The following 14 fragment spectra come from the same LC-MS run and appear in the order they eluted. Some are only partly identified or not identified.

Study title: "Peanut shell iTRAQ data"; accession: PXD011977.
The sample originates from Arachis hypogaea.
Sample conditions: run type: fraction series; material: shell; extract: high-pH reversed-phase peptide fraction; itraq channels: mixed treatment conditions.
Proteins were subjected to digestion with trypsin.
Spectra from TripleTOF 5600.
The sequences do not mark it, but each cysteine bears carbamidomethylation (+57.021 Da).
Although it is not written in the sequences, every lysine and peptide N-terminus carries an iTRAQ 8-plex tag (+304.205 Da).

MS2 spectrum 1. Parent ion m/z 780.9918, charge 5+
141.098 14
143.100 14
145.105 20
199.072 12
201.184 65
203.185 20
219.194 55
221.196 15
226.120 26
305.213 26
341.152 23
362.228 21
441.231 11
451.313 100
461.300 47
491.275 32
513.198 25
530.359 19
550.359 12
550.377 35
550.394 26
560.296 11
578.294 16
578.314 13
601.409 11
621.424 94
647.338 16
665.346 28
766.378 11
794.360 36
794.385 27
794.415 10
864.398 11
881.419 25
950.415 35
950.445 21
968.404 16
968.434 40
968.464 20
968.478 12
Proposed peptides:
1. GESSESSPQDGDAPKPTIEEGGSSENVAVK: 0.90
Monoisotopic mass: 3899.9640 Da
Precursor error: -10.6 ppm
Neutral mass: 3899.923 Da
Assignments:
141.098 14 none
143.100 14 none
145.105 20 none
199.072 12 none
201.184 65 none
203.185 20 none
219.194 55 none
221.196 15 none
226.120 26 int PQ
305.213 26 tag ion
341.152 23 none
362.228 21 b1
441.231 11 none
451.313 100 y1
461.300 47 none
491.275 32 b2
513.198 25 int PQDGD
530.359 19 int PK
550.359 12 none
550.377 35 none
550.394 26 y2
560.296 11 b3-18
578.294 16 none
578.314 13 b3
601.409 11 none
621.424 94 y3
647.338 16 b4-18
665.346 28 b4
766.378 11 none
794.360 36 none
794.385 27 b5
794.415 10 none
864.398 11 none
881.419 25 b6
950.415 35 none
950.445 21 b7-18
968.404 16 none
968.434 40 b7
968.464 20 none
968.478 12 none

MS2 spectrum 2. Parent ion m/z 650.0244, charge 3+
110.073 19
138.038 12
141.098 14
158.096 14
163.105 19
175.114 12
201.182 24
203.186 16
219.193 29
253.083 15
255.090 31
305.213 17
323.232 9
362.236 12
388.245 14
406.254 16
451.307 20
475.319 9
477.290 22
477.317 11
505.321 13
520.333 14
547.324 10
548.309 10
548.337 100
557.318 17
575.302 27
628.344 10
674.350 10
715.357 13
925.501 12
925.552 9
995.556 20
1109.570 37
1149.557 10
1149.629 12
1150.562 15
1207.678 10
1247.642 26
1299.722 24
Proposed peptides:
1. TAAPPPPSPLSAPSTPR: 0.90
Monoisotopic mass: 1947.0732 Da
Precursor error: -11.2 ppm
Neutral mass: 1947.051 Da
Assignments:
110.073 19 none
138.038 12 none
141.098 14 none
158.096 14 none
163.105 19 none
175.114 12 y1
201.182 24 none
203.186 16 none
219.193 29 none
253.083 15 none
255.090 31 none
305.213 17 none
323.232 9 none
362.236 12 none
388.245 14 none
406.254 16 b1
451.307 20 none
475.319 9 none
477.290 22 b2
477.317 11 none
505.321 13 none
520.333 14 a3
547.324 10 none
548.309 10 none
548.337 100 b3
557.318 17 none
575.302 27 none
628.344 10 y6
674.350 10 none
715.357 13 y7
925.501 12 y9
925.552 9 none
995.556 20 none
1109.570 37 y11
1149.557 10 none
1149.629 12 none
1150.562 15 none
1207.678 10 none
1247.642 26 none
1299.722 24 none

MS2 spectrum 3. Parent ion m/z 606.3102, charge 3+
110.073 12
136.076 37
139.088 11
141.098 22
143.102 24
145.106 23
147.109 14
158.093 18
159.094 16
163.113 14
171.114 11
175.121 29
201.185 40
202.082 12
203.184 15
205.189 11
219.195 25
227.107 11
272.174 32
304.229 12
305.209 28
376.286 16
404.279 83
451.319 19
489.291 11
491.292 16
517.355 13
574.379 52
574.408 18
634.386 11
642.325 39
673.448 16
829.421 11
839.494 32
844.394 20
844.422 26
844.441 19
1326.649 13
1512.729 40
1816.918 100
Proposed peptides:
1. WYYRPEESIGGR: 0.90
Monoisotopic mass: 1815.9211 Da
Precursor error: -6.8 ppm
Neutral mass: 1815.909 Da
Assignments:
110.073 12 none
136.076 37 imm Y
139.088 11 none
141.098 22 none
143.102 24 none
145.106 23 none
147.109 14 none
158.093 18 y1-17
159.094 16 imm W
163.113 14 none
171.114 11 none
175.121 29 y1
201.185 40 none
202.082 12 none
203.184 15 none
205.189 11 none
219.195 25 none
227.107 11 none
272.174 32 none
304.229 12 none
305.209 28 none
376.286 16 none
404.279 83 none
451.319 19 none
489.291 11 none
491.292 16 b1
517.355 13 none
574.379 52 none
574.408 18 none
634.386 11 none
642.325 39 none
673.448 16 none
829.421 11 none
839.494 32 none
844.394 20 none
844.422 26 y8
844.441 19 none
1326.649 13 y11
1512.729 40 none
1816.918 100 parent

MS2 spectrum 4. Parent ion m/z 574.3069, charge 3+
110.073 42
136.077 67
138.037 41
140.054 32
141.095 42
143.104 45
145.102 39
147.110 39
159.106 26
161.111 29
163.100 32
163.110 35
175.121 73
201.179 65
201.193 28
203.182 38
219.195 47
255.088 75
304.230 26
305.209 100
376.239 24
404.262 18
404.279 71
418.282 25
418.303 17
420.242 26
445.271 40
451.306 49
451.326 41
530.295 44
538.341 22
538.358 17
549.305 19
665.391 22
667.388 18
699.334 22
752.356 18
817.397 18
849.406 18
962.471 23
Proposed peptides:
1. VFNNGNQLNQIR: 0.35
Neutral mass: 1719.899 Da
Assignments:
110.073 42 none
136.077 67 none
138.037 41 none
140.054 32 none
141.095 42 none
143.104 45 none
145.102 39 none
147.110 39 none
159.106 26 none
161.111 29 none
163.100 32 none
163.110 35 none
175.121 73 y1
201.179 65 none
201.193 28 none
203.182 38 none
219.195 47 none
255.088 75 none
304.230 26 none
305.209 100 none
376.239 24 none
404.262 18 none
404.279 71 b1
418.282 25 none
418.303 17 none
420.242 26 none
445.271 40 none
451.306 49 none
451.326 41 none
530.295 44 y4
538.341 22 none
538.358 17 none
549.305 19 none
665.391 22 b3
667.388 18 none
699.334 22 none
752.356 18 none
817.397 18 none
849.406 18 none
962.471 23 none

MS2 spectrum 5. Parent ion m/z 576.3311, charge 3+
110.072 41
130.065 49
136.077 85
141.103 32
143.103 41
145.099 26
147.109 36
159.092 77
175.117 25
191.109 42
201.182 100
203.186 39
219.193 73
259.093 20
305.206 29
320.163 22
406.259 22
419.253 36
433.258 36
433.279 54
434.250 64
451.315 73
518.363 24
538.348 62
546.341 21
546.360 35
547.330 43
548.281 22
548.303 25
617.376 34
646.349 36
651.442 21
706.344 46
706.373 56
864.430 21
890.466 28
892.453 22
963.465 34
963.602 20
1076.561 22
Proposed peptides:
1. NETGWALLSK: 0.99
Monoisotopic mass: 1725.9875 Da
Precursor error: -9.3 ppm
Neutral mass: 1725.971 Da
Assignments:
110.072 41 none
130.065 49 none
136.077 85 none
141.103 32 none
143.103 41 none
145.099 26 none
147.109 36 none
159.092 77 imm W
175.117 25 none
191.109 42 none
201.182 100 none
203.186 39 none
219.193 73 none
259.093 20 none
305.206 29 none
320.163 22 none
406.259 22 none
419.253 36 b1
433.258 36 none
433.279 54 none
434.250 64 none
451.315 73 y1
518.363 24 none
538.348 62 y2
546.341 21 none
546.360 35 none
547.330 43 none
548.281 22 none
548.303 25 b2
617.376 34 none
646.349 36 none
651.442 21 y3
706.344 46 none
706.373 56 b4
864.430 21 none
890.466 28 none
892.453 22 b5
963.465 34 b6
963.602 20 none
1076.561 22 b7

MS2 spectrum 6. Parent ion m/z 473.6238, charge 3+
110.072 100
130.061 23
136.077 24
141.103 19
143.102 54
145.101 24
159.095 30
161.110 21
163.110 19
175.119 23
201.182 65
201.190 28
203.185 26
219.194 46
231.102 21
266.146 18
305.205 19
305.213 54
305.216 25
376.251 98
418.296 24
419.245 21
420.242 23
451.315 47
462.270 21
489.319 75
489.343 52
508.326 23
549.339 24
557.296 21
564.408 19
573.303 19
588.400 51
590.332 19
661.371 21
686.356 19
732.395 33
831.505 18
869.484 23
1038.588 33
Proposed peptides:
1. ALVVAAQLSSR: 0.99
Monoisotopic mass: 1417.8560 Da
Precursor error: -4.5 ppm
Neutral mass: 1417.850 Da
Assignments:
110.072 100 none
130.061 23 none
136.077 24 none
141.103 19 none
143.102 54 none
145.101 24 none
159.095 30 none
161.110 21 none
163.110 19 none
175.119 23 y1
201.182 65 none
201.190 28 none
203.185 26 none
219.194 46 none
231.102 21 none
266.146 18 none
305.205 19 none
305.213 54 tag ion
305.216 25 none
376.251 98 b1
418.296 24 none
419.245 21 none
420.242 23 none
451.315 47 none
462.270 21 y4
489.319 75 none
489.343 52 b2
508.326 23 none
549.339 24 none
557.296 21 none
564.408 19 none
573.303 19 y5-17
588.400 51 b3
590.332 19 y5
661.371 21 y6
686.356 19 none
732.395 33 y7
831.505 18 none
869.484 23 none
1038.588 33 none

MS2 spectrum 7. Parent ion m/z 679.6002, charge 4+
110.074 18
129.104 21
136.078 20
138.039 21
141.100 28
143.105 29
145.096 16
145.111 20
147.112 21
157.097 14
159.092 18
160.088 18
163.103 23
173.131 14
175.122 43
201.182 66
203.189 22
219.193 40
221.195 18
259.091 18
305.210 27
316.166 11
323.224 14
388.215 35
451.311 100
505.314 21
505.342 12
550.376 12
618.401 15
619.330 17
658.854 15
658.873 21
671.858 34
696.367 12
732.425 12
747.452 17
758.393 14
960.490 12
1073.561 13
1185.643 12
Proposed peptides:
1. SLIEESGVEAIDTEDDGTVK: 0.30
2. SIIEESGVEAIDTEDDGTVK: 0.30
I/L variants: identical fragment masses.
Neutral mass: 2714.372 Da
Assignments for the first candidate:
110.074 18 none
129.104 21 none
136.078 20 none
138.039 21 none
141.100 28 none
143.105 29 none
145.096 16 none
145.111 20 none
147.112 21 none
157.097 14 none
159.092 18 none
160.088 18 none
163.103 23 none
173.131 14 none
175.122 43 none
201.182 66 none
203.189 22 none
219.193 40 none
221.195 18 none
259.091 18 none
305.210 27 tag ion
316.166 11 none
323.224 14 none
388.215 35 none
451.311 100 y1
505.314 21 none
505.342 12 none
550.376 12 y2
618.401 15 b3
619.330 17 none
658.854 15 none
658.873 21 none
671.858 34 none
696.367 12 none
732.425 12 none
747.452 17 b4
758.393 14 none
960.490 12 none
1073.561 13 none
1185.643 12 none

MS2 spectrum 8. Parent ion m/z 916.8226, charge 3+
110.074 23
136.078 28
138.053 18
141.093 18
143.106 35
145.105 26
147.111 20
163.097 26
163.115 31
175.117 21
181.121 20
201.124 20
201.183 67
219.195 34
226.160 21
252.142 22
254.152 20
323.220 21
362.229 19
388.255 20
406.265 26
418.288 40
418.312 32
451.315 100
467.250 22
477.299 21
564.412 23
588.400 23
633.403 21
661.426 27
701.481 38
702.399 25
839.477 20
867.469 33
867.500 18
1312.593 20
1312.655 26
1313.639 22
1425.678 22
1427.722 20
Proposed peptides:
1. ISQSFSENDLLVGTNM(ox)QLK: 0.60
Neutral mass: 2747.446 Da
Assignments:
110.074 23 none
136.078 28 none
138.053 18 none
141.093 18 none
143.106 35 none
145.105 26 none
147.111 20 none
163.097 26 none
163.115 31 none
175.117 21 none
181.121 20 none
201.124 20 none
201.183 67 none
219.195 34 none
226.160 21 none
252.142 22 none
254.152 20 none
323.220 21 none
362.229 19 none
388.255 20 none
406.265 26 none
418.288 40 none
418.312 32 none
451.315 100 none
467.250 22 none
477.299 21 none
564.412 23 y2
588.400 23 none
633.403 21 b3
661.426 27 none
701.481 38 none
702.399 25 none
839.477 20 none
867.469 33 none
867.500 18 b5
1312.593 20 none
1312.655 26 b9
1313.639 22 none
1425.678 22 none
1427.722 20 none

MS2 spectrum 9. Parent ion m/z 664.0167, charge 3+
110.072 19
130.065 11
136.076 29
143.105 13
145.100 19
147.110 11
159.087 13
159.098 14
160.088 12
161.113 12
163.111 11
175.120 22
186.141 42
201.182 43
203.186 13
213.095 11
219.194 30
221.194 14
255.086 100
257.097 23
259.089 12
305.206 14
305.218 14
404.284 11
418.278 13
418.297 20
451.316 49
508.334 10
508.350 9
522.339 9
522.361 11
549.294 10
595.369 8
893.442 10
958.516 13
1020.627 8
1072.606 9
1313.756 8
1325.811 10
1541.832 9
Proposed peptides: no peptide assigned
Neutral mass: 1989.028 Da

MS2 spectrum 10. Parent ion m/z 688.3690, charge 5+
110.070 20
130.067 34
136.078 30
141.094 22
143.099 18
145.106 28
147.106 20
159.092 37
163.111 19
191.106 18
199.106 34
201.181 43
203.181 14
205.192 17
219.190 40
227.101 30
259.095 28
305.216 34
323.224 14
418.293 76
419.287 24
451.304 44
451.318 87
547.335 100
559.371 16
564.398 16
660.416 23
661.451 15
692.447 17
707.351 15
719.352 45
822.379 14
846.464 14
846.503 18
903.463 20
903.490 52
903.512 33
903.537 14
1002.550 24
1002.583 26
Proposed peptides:
1. LEIADGVIPEPLGGAHADPSWTSQQIK: 0.90
Monoisotopic mass: 3436.8452 Da
Precursor error: -10.6 ppm
Neutral mass: 3436.809 Da
Assignments:
110.070 20 imm H
130.067 34 none
136.078 30 none
141.094 22 none
143.099 18 none
145.106 28 none
147.106 20 none
159.092 37 imm W
163.111 19 none
191.106 18 none
199.106 34 none
201.181 43 none
203.181 14 none
205.192 17 none
219.190 40 none
227.101 30 none
259.095 28 none
305.216 34 none
323.224 14 none
418.293 76 b1
419.287 24 none
451.304 44 none
451.318 87 y1
547.335 100 b2
559.371 16 none
564.398 16 y2
660.416 23 b3
661.451 15 none
692.447 17 y3
707.351 15 none
719.352 45 none
822.379 14 none
846.464 14 none
846.503 18 b5
903.463 20 none
903.490 52 none
903.512 33 b6
903.537 14 none
1002.550 24 none
1002.583 26 b7

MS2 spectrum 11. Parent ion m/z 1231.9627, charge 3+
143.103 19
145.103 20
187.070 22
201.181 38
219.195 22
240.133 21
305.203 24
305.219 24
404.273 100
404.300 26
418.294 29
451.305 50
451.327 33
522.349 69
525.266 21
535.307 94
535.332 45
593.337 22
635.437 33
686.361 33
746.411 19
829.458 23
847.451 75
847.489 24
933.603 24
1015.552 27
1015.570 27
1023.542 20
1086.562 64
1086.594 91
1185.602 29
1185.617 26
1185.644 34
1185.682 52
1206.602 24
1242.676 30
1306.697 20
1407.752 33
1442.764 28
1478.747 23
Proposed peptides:
1. VMPNTPAAVGEAASVMSLGGAATEEDANLIAK: 0.90
Monoisotopic mass: 3692.9215 Da
Precursor error: -14.9 ppm
Neutral mass: 3692.866 Da
Assignments:
143.103 19 none
145.103 20 none
187.070 22 int GE
201.181 38 none
219.195 22 none
240.133 21 int PAA
305.203 24 none
305.219 24 none
404.273 100 b1
404.300 26 none
418.294 29 none
451.305 50 none
451.327 33 y1
522.349 69 y2
525.266 21 int PAAVGE
535.307 94 none
535.332 45 b2
593.337 22 none
635.437 33 y3
686.361 33 none
746.411 19 b4
829.458 23 b5-18
847.451 75 b5
847.489 24 none
933.603 24 y6
1015.552 27 b7
1015.570 27 none
1023.542 20 none
1086.562 64 none
1086.594 91 b8
1185.602 29 none
1185.617 26 none
1185.644 34 b9
1185.682 52 none
1206.602 24 none
1242.676 30 b10
1306.697 20 y9
1407.752 33 y10
1442.764 28 b12
1478.747 23 none

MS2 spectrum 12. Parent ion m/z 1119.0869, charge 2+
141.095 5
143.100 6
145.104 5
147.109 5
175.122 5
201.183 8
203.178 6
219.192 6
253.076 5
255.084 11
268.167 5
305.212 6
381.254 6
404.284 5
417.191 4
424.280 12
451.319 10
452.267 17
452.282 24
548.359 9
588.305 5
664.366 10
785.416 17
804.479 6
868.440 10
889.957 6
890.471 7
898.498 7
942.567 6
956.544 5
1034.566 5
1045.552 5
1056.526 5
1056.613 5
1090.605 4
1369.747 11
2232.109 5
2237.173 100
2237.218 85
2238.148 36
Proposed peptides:
1. FPDGFPNIFIPNAQSIR: 0.90
Monoisotopic mass: 2236.1947 Da
Precursor error: -15.9 ppm
Neutral mass: 2236.159 Da
Assignments:
141.095 5 none
143.100 6 none
145.104 5 none
147.109 5 none
175.122 5 y1
201.183 8 none
203.178 6 none
219.192 6 none
253.076 5 none
255.084 11 none
268.167 5 none
305.212 6 tag ion
381.254 6 none
404.284 5 none
417.191 4 none
424.280 12 a1
451.319 10 none
452.267 17 none
452.282 24 b1
548.359 9 none
588.305 5 none
664.366 10 b3
785.416 17 y7
804.479 6 none
868.440 10 b5
889.957 6 none
890.471 7 none
898.498 7 y8
942.567 6 none
956.544 5 none
1034.566 5 none
1045.552 5 y9
1056.526 5 none
1056.613 5 none
1090.605 4 none
1369.747 11 y12
2232.109 5 none
2237.173 100 parent
2237.218 85 none
2238.148 36 none

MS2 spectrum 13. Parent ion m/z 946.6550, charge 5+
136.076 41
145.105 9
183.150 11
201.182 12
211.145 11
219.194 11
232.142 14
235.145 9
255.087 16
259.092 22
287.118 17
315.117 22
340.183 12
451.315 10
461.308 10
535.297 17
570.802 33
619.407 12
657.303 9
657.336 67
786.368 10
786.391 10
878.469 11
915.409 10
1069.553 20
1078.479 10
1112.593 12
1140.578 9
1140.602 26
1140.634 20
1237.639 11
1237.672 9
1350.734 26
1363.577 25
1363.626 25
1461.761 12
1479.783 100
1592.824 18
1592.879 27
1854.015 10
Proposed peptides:
1. RPFYSNAPLEIYVQQGSGYFGLIFPGCPSTYEEPAQEGR: 0.90
Monoisotopic mass: 4728.2902 Da
Precursor error: -10.9 ppm
Neutral mass: 4728.239 Da
Assignments:
136.076 41 imm Y
145.105 9 none
183.150 11 int PL-28
201.182 12 none
211.145 11 int PL
219.194 11 none
232.142 14 y2
235.145 9 none
255.087 16 none
259.092 22 int EE
287.118 17 none
315.117 22 none
340.183 12 int PLE
451.315 10 none
461.308 10 b1
535.297 17 b6^2
570.802 33 b7^2
619.407 12 none
657.303 9 none
657.336 67 y6
786.368 10 y7
786.391 10 none
878.469 11 b12^2
915.409 10 y8
1069.553 20 b6
1078.479 10 y9
1112.593 12 none
1140.578 9 none
1140.602 26 b7
1140.634 20 none
1237.639 11 none
1237.672 9 b8
1350.734 26 b9
1363.577 25 none
1363.626 25 y12
1461.761 12 b10-18
1479.783 100 b10
1592.824 18 none
1592.879 27 b11
1854.015 10 none

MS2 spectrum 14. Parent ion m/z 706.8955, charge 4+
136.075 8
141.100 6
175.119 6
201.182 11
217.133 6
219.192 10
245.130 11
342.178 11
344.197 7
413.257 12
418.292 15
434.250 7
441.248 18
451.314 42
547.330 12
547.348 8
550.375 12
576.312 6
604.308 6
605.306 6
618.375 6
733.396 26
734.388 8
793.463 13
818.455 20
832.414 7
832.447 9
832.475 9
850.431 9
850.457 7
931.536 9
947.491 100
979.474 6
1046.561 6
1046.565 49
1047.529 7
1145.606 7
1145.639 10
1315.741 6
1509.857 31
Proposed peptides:
1. LEADVDVVVAPPFVYIDQVK: 0.99
Monoisotopic mass: 2823.5884 Da
Precursor error: -12.5 ppm
Neutral mass: 2823.553 Da
Assignments:
136.075 8 imm Y
141.100 6 none
175.119 6 none
201.182 11 none
217.133 6 int PF-28
219.192 10 none
245.130 11 int PF
342.178 11 int PPF
344.197 7 int PFV
413.257 12 none
418.292 15 b1
434.250 7 none
441.248 18 int PPFV
451.314 42 y1
547.330 12 none
547.348 8 b2
550.375 12 none
576.312 6 none
604.308 6 int PPFVY
605.306 6 none
618.375 6 b3
733.396 26 b4
734.388 8 none
793.463 13 y4
818.455 20 none
832.414 7 none
832.447 9 none
832.475 9 b5
850.431 9 none
850.457 7 none
931.536 9 none
947.491 100 b6
979.474 6 none
1046.561 6 none
1046.565 49 b7
1047.529 7 none
1145.606 7 none
1145.639 10 b8
1315.741 6 b10
1509.857 31 b12